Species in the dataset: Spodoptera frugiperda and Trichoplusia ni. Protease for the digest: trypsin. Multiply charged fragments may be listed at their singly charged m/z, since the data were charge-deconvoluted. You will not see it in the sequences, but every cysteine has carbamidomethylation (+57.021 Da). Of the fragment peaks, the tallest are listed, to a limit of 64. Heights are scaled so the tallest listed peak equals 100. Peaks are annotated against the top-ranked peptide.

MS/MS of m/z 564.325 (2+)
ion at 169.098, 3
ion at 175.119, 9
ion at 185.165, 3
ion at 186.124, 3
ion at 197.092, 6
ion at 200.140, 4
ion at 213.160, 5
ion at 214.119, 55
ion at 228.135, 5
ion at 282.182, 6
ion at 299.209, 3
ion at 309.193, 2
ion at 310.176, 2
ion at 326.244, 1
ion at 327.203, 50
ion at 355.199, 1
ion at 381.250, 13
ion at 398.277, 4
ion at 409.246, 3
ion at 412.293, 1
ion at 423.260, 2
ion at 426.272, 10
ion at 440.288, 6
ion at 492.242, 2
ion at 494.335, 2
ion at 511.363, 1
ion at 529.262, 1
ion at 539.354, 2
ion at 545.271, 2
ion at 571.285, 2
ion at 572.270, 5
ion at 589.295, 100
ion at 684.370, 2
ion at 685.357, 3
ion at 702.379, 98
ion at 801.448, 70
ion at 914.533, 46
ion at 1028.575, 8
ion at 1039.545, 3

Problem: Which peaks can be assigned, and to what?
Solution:
ion	m/z
y1	175.119
y4	492.242
y5	589.295
y6	702.379
y7	801.448
y8	914.533
y9	1028.575
b2	214.119
b3	327.203
b4	426.272
b5	539.354
y5-H2O	571.285
y5-NH3	572.270
y6-H2O	684.370
y6-NH3	685.357
b2-NH3	197.092
b3-H2O	309.193
b3-NH3	310.176
b4-NH3	409.246
a2	186.124
a3	299.209
a4	398.277
a5	511.363
internal LV-CO	185.165
internal NL-CO	200.140
internal LV	213.160
internal NL	228.135
internal LVL	326.244
internal NLVL	440.288

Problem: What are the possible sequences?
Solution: VNLVLPTTDR
Probability: 99%

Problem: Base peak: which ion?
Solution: m/z 589.295 = y5; the last 5 residues (PTTDR), charge 1+.

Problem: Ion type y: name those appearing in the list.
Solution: y1, y4, y5, y6, y7, y8 and y9.